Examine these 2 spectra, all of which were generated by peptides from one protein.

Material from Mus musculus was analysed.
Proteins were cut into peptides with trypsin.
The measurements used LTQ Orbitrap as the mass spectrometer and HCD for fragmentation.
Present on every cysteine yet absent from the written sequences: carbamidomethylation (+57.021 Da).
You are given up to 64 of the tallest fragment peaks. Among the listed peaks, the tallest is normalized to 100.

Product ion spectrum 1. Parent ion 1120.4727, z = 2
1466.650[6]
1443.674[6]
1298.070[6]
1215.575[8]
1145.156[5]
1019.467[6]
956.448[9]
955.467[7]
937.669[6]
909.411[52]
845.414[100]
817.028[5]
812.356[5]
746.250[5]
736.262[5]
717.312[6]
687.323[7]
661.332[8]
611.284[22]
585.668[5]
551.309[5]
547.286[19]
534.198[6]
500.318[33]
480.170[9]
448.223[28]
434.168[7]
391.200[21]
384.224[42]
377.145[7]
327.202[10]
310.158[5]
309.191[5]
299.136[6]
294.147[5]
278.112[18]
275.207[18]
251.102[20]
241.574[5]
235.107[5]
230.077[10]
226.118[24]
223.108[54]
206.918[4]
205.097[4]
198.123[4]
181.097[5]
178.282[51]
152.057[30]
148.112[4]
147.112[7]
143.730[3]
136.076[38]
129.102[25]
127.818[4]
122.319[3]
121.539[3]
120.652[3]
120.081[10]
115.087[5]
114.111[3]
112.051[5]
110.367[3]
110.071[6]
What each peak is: 147.112 y1 +K; 294.147 y2 +M(ox); 391.200 y3 +P; 448.223 y4 +G; 611.284 y5 +Y; 812.356 y7 +SN; 909.411 y8 +P; 251.102 b2 +SY; 480.170 b4 +ND; 129.102 y1-H2O; 327.202 y3-CH4SO; 384.224 y4-CH4SO; 547.286 y5-CH4SO; 661.332 y6-CH4SO; 845.414 y8-CH4SO; 1019.467 y9-H2O; 1215.575 y11-CH4SO; 223.108 a2; 299.136 internal PSN; 377.145 internal NDF; 434.168 internal NDFG; 120.081 F immonium; 136.076 Y immonium
Possible peptides:
#1 SYNDFGNYNQQPSNYGPM(ox)K - 99%

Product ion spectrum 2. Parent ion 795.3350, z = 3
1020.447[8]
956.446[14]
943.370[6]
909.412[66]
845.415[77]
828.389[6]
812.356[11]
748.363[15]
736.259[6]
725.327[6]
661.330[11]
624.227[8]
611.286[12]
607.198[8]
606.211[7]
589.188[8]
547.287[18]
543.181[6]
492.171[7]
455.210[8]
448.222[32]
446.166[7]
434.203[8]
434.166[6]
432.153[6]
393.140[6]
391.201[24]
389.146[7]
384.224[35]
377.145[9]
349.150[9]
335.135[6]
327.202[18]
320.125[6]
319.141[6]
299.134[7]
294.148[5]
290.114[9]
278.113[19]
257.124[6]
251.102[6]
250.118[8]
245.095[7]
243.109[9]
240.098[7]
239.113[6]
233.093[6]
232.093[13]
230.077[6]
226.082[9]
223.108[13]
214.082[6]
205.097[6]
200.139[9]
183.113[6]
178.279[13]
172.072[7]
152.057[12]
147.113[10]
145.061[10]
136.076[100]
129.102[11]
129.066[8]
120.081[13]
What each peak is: 147.113 y1 +K; 294.148 y2 +M(ox); 391.201 y3 +P; 448.222 y4 +G; 611.286 y5 +Y; 725.327 y6 +N; 812.356 y7 +S; 909.412 y8 +P; 455.210 y8 2+; 145.061 b2 +SG; 232.093 b3 +S; 624.227 b6 +YND; 129.102 y1-H2O; 327.202 y3-CH4SO; 384.224 y4-CH4SO; 547.287 y5-CH4SO; 661.330 y6-CH4SO; 748.363 y7-CH4SO; 845.415 y8-CH4SO; 1020.447 y9-NH3; 214.082 b3-H2O; 377.145 b4-H2O; 492.171 b5-NH3; 606.211 b6-H2O; 607.198 b6-NH3; 172.072 internal GN; 205.097 internal FG; 223.108 internal SY-CO; 230.077 internal ND; 233.093 internal SY-H2O; 243.109 internal NQ; 245.095 internal PM(ox); 250.118 internal YN-CO; 251.102 internal SY; 257.124 internal QQ; 278.113 internal YN; 299.134 internal PSN; 319.141 internal FGN; 320.125 internal DFG; 335.135 internal GNY; 393.140 internal YND; 434.166 internal NDFG; 120.081 F immonium; 136.076 Y immonium
Possible peptides:
#1 SGSYNDFGNYNQQPSNYGPM(ox)K - 99%

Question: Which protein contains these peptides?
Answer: Heterogeneous nuclear ribonucleoproteins A2/B1 (Hnrnpa2b1, O88569).

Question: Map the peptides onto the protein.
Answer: SGSYNDFGNYNQQPSNYGPMK (297-317), SYNDFGNYNQQPSNYGPMK (299-317).

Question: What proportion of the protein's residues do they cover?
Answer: 6% coverage, from 21 of 353 residues.